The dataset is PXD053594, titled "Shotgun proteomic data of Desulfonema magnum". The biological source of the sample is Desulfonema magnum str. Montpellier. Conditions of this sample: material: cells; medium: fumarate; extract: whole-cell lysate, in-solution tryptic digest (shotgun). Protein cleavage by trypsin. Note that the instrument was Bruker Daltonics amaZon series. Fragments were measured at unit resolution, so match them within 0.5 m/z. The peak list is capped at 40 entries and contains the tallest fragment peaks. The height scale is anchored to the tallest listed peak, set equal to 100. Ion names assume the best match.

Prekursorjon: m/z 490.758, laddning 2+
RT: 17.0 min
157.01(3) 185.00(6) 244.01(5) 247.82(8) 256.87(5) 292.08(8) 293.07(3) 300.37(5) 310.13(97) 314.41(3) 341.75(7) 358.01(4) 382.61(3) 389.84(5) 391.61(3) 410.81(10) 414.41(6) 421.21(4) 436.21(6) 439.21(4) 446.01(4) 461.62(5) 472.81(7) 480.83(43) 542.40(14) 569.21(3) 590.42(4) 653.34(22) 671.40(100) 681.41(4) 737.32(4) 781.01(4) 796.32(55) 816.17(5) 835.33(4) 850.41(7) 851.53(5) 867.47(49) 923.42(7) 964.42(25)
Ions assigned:
m/z 310.13: y2 +YK
m/z 439.21: y3 +E
m/z 681.41: y5 +NK
m/z 796.32: y6 +D
m/z 867.47: y7 +A
m/z 185.00: b2 +IA
m/z 300.37: b3 +D
m/z 414.41: b4 +N
m/z 542.40: b5 +K
m/z 671.40: b6 +E
m/z 421.21: y3-H2O
m/z 850.41: y7-NH3
m/z 653.34: b6-H2O
Peptide matches:
1. IADNKEYK (very strong)
Modifications: none
Intensity explained: 66%
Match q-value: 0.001
Protein: Propionate-CoA ligase (prpE2, A0A975BU89)
Location: 599-606
Protein's organism: Desulfonema magnum
Neutral mass: 979.501 Da
Residues whose order the peaks leave open: Y7-K8